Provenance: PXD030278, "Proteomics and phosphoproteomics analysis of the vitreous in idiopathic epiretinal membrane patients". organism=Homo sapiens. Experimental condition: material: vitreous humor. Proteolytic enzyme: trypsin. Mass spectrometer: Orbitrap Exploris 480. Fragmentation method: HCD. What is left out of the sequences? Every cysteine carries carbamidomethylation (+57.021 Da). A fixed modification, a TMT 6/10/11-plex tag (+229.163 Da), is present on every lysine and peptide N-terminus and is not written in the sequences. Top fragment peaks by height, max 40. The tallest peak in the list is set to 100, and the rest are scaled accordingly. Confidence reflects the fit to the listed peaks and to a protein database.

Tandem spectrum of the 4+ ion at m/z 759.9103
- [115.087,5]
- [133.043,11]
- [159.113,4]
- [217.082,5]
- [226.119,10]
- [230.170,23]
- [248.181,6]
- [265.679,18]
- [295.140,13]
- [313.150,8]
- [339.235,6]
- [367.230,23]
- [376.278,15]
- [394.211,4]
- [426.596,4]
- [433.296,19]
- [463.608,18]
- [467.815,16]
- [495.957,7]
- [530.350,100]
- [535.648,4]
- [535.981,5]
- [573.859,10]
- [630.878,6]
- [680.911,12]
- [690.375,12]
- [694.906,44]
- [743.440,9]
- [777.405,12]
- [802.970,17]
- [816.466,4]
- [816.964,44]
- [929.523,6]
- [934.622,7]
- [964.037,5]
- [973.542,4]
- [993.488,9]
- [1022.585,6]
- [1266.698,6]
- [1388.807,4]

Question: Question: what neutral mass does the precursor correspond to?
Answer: Multiplying (m/z − 1.00728) by 4 gives a neutral mass of 3035.612 Da.

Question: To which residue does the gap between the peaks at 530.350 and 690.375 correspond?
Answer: Observed 160.025, residue mass 160.031, matched to cysteine (C) with carbamidomethylation.

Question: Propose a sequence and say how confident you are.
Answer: HPLKPDNQPFPQSVSESCPGK
Probability: 0.99

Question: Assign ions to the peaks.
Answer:
376.278 → y1+
433.296 → y2+
530.350 → y3+
265.679 → y3++
690.375 → y4+
777.405 → y5+
993.488 → y7+
367.230 → b1+
934.622 → b4+
467.815 → b4++
573.859 → b6++
630.878 → b7++
1388.807 → b8+
694.906 → b8++
463.608 → b8+++
743.440 → b9++
495.957 → b9+++
816.964 → b10++
929.523 → b12++
1022.585 → b14++
964.037 → b13-H2O++
339.235 → a1+
217.082 → int. SE
226.119 → int. QP
295.140 → int. PQS-H2O
313.150 → int. PQS
133.043 → Imm-C(cam)
230.170 → cleaved tag

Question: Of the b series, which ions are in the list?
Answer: b1, b4, b6, b7, b8, b9, b10, b12 and b14.

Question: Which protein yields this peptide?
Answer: Histidine-rich glycoprotein (HRG, P04196), residues 487 to 507.

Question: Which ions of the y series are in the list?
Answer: y1, y2, y3, y4, y5 and y7.